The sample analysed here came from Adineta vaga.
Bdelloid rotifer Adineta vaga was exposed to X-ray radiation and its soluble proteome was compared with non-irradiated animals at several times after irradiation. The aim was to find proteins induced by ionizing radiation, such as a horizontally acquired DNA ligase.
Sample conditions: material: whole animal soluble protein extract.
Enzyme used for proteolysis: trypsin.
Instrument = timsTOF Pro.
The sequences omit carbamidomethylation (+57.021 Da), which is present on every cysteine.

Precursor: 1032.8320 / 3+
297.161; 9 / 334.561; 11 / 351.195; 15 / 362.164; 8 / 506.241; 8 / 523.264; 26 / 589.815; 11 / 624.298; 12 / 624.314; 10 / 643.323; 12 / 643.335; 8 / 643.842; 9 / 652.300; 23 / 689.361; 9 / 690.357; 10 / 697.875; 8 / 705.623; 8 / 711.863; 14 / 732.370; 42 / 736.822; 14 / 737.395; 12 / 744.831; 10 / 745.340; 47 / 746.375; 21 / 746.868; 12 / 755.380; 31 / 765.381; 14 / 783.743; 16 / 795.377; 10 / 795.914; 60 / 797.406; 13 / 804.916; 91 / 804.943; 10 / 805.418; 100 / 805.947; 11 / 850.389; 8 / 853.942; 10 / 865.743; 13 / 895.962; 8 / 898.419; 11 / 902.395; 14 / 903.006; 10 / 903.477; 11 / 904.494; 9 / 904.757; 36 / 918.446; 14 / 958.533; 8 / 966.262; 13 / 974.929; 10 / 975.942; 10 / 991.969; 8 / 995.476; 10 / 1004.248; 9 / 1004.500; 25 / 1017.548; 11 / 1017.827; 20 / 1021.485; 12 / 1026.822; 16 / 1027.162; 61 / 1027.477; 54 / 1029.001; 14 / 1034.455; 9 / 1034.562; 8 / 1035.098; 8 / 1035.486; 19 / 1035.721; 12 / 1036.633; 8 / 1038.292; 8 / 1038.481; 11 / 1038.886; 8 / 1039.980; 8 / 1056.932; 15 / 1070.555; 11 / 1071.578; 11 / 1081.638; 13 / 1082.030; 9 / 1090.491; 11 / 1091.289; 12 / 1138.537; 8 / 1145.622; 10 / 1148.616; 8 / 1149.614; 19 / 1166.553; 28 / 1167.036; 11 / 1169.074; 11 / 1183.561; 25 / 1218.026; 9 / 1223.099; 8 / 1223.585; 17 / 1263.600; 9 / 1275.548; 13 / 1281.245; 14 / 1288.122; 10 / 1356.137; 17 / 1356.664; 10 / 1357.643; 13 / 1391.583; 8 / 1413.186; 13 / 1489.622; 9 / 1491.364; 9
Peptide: not identified
Precursor neutral mass: 3095.474 Da